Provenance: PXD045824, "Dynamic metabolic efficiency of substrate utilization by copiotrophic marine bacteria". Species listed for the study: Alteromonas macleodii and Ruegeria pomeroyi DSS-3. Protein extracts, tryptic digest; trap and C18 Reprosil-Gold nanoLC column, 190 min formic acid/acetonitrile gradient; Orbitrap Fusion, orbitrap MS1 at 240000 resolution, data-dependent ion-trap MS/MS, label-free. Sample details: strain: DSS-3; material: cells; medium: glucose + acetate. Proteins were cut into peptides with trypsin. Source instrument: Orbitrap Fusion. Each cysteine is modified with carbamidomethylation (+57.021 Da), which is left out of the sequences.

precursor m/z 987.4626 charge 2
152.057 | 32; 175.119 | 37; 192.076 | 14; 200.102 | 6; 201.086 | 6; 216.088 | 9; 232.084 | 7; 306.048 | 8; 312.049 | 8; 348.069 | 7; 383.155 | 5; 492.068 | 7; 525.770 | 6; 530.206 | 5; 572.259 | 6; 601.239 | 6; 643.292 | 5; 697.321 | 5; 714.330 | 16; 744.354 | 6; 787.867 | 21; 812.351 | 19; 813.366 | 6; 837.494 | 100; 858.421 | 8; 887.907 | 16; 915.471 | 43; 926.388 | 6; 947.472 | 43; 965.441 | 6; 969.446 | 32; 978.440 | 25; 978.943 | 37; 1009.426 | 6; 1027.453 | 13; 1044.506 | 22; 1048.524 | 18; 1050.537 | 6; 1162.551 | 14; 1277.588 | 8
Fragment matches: 175.12 -> y1; 200.10 -> b2; 887.91 -> y15^2; 947.47 -> y7; 978.94 -> p-NH3^2; 1027.45 -> b10; 1048.52 -> y8
Matches:
  QADGTPIDQTVEDSWRR (high)
Molecular formula: C82H128N26O31
Error: -6.7 ppm
Share of listed intensity explained: 26%
Bond coverage: 4 of 16
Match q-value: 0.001
Taxon: Ruegeria pomeroyi
Order taken from the database: Q1-A2, D3-Q9, V11-R16